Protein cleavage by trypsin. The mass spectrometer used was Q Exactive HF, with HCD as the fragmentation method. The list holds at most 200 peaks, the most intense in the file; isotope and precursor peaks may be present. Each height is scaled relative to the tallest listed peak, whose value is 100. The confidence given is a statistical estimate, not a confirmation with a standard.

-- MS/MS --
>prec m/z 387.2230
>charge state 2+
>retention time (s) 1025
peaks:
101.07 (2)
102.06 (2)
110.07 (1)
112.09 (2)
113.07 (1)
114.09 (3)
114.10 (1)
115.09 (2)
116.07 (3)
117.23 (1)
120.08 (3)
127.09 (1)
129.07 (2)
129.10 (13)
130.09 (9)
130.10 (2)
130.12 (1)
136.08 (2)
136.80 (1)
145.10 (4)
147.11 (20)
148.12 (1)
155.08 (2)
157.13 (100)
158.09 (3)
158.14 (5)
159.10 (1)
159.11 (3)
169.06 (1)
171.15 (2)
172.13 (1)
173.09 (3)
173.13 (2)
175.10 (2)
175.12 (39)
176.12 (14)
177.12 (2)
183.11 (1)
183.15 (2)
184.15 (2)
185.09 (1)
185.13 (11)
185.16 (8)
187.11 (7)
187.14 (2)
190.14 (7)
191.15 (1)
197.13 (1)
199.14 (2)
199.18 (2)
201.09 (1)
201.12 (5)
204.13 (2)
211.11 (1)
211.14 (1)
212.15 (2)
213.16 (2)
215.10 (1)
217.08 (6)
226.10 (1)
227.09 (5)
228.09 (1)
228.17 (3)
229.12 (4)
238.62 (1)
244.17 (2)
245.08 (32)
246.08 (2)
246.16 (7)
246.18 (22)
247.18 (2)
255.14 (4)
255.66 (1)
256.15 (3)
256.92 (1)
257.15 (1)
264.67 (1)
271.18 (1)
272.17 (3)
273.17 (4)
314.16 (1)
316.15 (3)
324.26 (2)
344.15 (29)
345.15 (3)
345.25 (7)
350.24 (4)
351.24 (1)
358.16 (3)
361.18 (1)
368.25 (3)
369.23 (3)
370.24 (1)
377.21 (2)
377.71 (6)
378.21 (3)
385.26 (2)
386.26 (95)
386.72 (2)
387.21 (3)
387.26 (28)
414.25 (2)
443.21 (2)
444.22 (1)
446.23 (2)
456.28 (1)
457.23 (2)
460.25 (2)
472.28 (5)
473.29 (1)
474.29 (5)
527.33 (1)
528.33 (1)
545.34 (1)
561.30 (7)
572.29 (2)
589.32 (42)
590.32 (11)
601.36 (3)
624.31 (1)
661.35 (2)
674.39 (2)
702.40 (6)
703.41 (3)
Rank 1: AIDEVVK
Reliability: high, 99%
Precursor mass error: -2.1 ppm
Matched intensity: 49%
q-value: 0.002
Neutral mass: 772.431 Da
Stretches of unproven order: none
Assignments: 157.13 a2, 589.32 y5, 245.08 int DE, 344.15 int DEV, 246.18 y2, 147.11 y1, 129.10 y1-18, 185.13 b2, 590.32 y5 13C, 130.09 y1-17, 345.25 y3, 702.40 y6, 217.08 int DE-28, 474.29 y4, 201.12 int ID-28, 158.14 a2 13C, 229.12 int ID, 228.17 y2-18, 358.16 int IDE, 345.15 int DEV 13C, 703.41 y6 13C, 171.15 int VV-28, 246.08 int DE 13C, 102.06 immonium E, 443.21 int DEVV, 247.18 y2 13C, 457.23 int IDEV, 572.29 y5-17, 199.14 int VV, 456.28 y4-18, 148.12 y1 13C